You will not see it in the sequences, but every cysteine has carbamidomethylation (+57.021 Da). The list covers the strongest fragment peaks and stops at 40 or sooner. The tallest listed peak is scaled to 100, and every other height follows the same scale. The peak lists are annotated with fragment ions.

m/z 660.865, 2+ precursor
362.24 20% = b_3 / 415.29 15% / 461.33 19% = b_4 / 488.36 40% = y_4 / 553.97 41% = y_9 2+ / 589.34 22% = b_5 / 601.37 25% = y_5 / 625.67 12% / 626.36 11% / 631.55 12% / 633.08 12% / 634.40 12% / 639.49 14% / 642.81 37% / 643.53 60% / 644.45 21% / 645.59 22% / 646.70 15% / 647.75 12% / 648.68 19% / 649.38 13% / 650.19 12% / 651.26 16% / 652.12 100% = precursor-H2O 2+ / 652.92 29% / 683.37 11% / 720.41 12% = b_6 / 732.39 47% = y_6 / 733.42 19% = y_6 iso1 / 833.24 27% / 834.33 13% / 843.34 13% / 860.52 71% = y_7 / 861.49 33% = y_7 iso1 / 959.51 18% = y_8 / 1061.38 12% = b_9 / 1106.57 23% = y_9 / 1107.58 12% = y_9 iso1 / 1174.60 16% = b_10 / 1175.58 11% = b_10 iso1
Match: VDFVQMLDILK
Confidence: 99%
Mods: none; Elemental formula: C61H101N13O17S; Intensity explained: 57%; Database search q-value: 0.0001

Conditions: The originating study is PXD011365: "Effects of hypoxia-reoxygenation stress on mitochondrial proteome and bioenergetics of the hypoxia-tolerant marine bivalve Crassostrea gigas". Biological source: Magallana gigas. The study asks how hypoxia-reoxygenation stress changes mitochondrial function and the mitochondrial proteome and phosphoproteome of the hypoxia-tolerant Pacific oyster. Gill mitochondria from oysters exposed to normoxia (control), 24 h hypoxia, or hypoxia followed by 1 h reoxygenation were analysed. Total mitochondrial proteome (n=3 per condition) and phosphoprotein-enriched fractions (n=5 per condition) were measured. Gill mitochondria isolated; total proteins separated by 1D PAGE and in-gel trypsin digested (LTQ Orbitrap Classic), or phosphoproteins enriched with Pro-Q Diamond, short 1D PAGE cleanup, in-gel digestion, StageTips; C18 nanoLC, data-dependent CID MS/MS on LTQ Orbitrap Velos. Proteolysis: trypsin. The spectra were recorded with CID fragmentation. The fragment scans are low resolution (about ±0.5 m/z).